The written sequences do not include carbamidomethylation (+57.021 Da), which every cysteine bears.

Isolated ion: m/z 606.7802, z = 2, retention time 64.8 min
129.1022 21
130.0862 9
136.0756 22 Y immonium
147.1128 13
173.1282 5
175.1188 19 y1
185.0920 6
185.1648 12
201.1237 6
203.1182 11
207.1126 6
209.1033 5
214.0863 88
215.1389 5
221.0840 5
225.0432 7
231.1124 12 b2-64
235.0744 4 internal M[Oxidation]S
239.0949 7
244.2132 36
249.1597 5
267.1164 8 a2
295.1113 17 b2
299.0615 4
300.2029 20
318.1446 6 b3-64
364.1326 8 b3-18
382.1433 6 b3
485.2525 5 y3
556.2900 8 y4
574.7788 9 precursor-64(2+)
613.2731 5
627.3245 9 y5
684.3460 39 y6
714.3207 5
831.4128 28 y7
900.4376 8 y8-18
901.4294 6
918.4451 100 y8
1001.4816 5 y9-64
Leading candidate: FM[Oxidation]SFGAAFYR
Match confidence: 0.99
Not ruled out: none found
Precursor mass error: +2.0 ppm | Matched intensity: 53% | Bonds covered: 7 of 9 | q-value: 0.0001 | From protein: Ras-related protein Rab-7b (EHI_169280, A0A8U0WP57) | Protein positions: 72-81

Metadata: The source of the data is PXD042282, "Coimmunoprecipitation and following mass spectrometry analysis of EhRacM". The sample was taken from Entamoeba histolytica HM-1:IMSS. Sample details: strain: HM-1:IMSS; material: trophozoites; genotype: empty vector (pEhEx-HA mock); treatment: DSP crosslinking; medium: BIS medium; extract: anti-HA co-immunoprecipitation eluate. Proteins were digested with trypsin. The instrument used was Orbitrap Fusion Lumos.